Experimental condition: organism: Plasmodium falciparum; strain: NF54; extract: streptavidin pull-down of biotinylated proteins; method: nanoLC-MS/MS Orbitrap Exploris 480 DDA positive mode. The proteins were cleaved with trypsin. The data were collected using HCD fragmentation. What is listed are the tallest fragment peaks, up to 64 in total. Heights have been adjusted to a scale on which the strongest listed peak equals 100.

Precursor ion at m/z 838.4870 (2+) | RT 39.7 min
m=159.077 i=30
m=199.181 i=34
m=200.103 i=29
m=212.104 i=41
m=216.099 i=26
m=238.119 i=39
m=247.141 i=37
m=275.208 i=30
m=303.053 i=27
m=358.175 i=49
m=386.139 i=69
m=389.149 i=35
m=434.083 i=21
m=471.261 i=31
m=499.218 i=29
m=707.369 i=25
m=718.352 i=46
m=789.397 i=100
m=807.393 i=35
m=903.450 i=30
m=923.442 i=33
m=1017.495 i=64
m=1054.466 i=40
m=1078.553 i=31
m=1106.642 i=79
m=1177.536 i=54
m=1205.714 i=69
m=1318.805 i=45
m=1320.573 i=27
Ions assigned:
ion	m/z
b2	159.077
b3-H2O	212.104
y2	275.208
b4	358.175
b5	471.261
y9	1106.642
y10	1205.714
y11	1318.805
Best candidate: TGAQLVDLYIDLVKK - 90%
Molecular formula: C77H130N18O23
Share of listed intensity explained: 31%
Bonds covered: 5 of 14
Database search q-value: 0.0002
Measured neutral mass: 1674.959 Da
Order taken from the database: T1-G2, A3-Q4, D7-V13